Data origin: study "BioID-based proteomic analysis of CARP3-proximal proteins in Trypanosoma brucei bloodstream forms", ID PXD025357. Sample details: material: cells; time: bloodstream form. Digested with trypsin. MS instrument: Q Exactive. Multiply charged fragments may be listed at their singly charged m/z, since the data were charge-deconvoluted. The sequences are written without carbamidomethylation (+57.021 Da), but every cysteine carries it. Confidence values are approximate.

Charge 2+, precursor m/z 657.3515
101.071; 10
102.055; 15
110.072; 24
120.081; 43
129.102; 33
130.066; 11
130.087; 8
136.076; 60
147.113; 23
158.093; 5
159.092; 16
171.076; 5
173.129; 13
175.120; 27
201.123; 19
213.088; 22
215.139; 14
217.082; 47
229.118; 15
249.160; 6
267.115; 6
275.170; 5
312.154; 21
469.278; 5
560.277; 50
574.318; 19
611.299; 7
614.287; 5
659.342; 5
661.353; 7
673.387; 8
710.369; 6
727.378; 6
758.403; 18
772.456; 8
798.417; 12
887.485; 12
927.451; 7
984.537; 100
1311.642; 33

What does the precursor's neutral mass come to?
Take the m/z, subtract 1.00728, multiply what remains by 2, and you get 1312.688 Da.

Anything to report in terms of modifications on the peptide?
Modifications to report: none.

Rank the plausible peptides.
TDIPDVVAEVQK
Match confidence: confident

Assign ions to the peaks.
{"147.113": "y1", "275.170": "y2", "574.318": "y5", "673.387": "y6", "772.456": "y7", "887.485": "y8", "984.537": "y9", "217.082": "b2", "129.102": "y1-H2O", "130.087": "y1-NH3", "312.154": "b3-H2O", "611.299": "internal-PDVVAE", "101.071": "imm(Q)", "102.055": "imm(E)"}

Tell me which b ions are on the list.
b2.

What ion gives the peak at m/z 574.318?
The signal at m/z 574.318 corresponds to y5, namely the last 5 residues (AEVQK), charge 1+.